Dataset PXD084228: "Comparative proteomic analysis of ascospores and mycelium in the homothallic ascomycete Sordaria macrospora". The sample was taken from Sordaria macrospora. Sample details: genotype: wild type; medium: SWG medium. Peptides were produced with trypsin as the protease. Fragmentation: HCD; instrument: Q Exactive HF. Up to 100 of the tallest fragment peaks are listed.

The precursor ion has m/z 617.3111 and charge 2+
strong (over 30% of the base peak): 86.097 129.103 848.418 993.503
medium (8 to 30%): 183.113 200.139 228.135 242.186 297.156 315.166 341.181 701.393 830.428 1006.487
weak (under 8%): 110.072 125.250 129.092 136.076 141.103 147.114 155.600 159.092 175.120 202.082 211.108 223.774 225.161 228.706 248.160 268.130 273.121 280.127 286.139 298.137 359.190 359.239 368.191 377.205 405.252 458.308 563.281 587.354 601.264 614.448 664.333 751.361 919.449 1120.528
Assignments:
147.114 y1
248.160 y2
377.205 y3
563.281 y4
664.333 y5
751.361 y6
848.418 y7
919.449 y8
1006.487 y9
1120.528 y10
228.135 b2
315.166 b3
129.103 y1-H2O
359.190 y3-H2O
211.108 b2-NH3
297.156 b3-H2O
298.137 b3-NH3
368.191 b4-H2O
200.139 a2
202.082 NS internal
268.130 PST-H2O internal
273.121 NSA internal
286.139 PST internal
601.264 PSTWE internal
86.097 immonium L/I
159.092 immonium W
Candidate sequences:
  LNSAPSTWETK, probability 99%
Modifications: none
Calculated mass: 1232.6037 Da
Intensity explained: 68%
Bond coverage: 10 of 10
Taxon: Sordaria macrospora
Neutral mass: 1232.608 Da